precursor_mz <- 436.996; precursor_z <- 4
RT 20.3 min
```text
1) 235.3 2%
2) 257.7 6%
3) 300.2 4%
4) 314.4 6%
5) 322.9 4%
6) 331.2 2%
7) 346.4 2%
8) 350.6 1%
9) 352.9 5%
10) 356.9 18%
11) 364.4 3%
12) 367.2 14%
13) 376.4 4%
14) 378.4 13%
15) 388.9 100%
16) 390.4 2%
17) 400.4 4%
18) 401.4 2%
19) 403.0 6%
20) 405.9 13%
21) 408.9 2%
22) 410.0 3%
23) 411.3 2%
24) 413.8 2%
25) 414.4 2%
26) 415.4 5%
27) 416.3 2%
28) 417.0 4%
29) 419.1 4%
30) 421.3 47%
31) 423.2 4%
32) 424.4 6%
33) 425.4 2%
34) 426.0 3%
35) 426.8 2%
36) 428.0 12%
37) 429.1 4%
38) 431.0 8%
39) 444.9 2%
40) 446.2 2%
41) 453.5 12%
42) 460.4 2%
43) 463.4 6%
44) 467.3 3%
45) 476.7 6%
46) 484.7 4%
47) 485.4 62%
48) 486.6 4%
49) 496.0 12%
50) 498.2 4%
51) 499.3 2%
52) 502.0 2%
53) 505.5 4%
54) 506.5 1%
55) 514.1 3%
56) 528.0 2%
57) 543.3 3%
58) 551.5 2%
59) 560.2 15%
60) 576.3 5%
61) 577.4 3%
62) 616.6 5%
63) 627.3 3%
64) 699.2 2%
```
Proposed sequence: (tmt)-HM(ox)LQVDPM(ox)K(tmt)R
Estimated confidence: 98%
Molecular formula: C69[13C]8H131N19[15N]2O20S2
Bonds covered: 5 of 9
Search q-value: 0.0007
Protein match: 5'-AMP-activated protein kinase catalytic subunit alpha-1 (PRKAA1, Q13131)
Location: 258-267
Organism: Homo sapiens
Stretches of unproven order: M2-L3, P7-R10
Ion assignments:
```text
1) 235.3 2% (n/a)
2) 257.7 6% (n/a)
3) 300.2 4% (n/a)
4) 314.4 6% (n/a)
5) 322.9 4% (n/a)
6) 331.2 2% (n/a)
7) 346.4 2% (n/a)
8) 350.6 1% (n/a)
9) 352.9 5% (n/a)
10) 356.9 18% (n/a)
11) 364.4 3% (n/a)
12) 367.2 14% (b1)
13) 376.4 4% (n/a)
14) 378.4 13% (b4 2+)
15) 388.9 100% (y4 2+)
16) 390.4 2% (n/a)
17) 400.4 4% (n/a)
18) 401.4 2% (n/a)
19) 403.0 6% (n/a)
20) 405.9 13% (n/a)
21) 408.9 2% (n/a)
22) 410.0 3% (n/a)
23) 411.3 2% (n/a)
24) 413.8 2% (n/a)
25) 414.4 2% (n/a)
26) 415.4 5% (n/a)
27) 416.3 2% (n/a)
28) 417.0 4% (n/a)
29) 419.1 4% (n/a)
30) 421.3 47% (n/a)
31) 423.2 4% (n/a)
32) 424.4 6% (n/a)
33) 425.4 2% (n/a)
34) 426.0 3% (n/a)
35) 426.8 2% (n/a)
36) 428.0 12% (b5 2+)
37) 429.1 4% (n/a)
38) 431.0 8% (n/a)
39) 444.9 2% (n/a)
40) 446.2 2% (n/a)
41) 453.5 12% (n/a)
42) 460.4 2% (n/a)
43) 463.4 6% (n/a)
44) 467.3 3% (n/a)
45) 476.7 6% (n/a)
46) 484.7 4% (n/a)
47) 485.4 62% (b6 2+)
48) 486.6 4% (n/a)
49) 496.0 12% (y6 2+)
50) 498.2 4% (n/a)
51) 499.3 2% (n/a)
52) 502.0 2% (n/a)
53) 505.5 4% (n/a)
54) 506.5 1% (n/a)
55) 514.1 3% (n/a)
56) 528.0 2% (n/a)
57) 543.3 3% (n/a)
58) 551.5 2% (n/a)
59) 560.2 15% (y7 2+)
60) 576.3 5% (n/a)
61) 577.4 3% (n/a)
62) 616.6 5% (n/a)
63) 627.3 3% (b3)
64) 699.2 2% (n/a)
```

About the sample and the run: Species: Homo sapiens. The sample: run type: fraction series; material: hiPSC-derived pancreatic endocrine cells and adult pancreatic islets (mixed in TMT pool); extract: basic pH reversed-phase peptide fraction. Peptides were generated by digestion with trypsin. Which instrument and fragmentation? Orbitrap Fusion and CID. The fragment scans are low resolution (about ±0.5 m/z).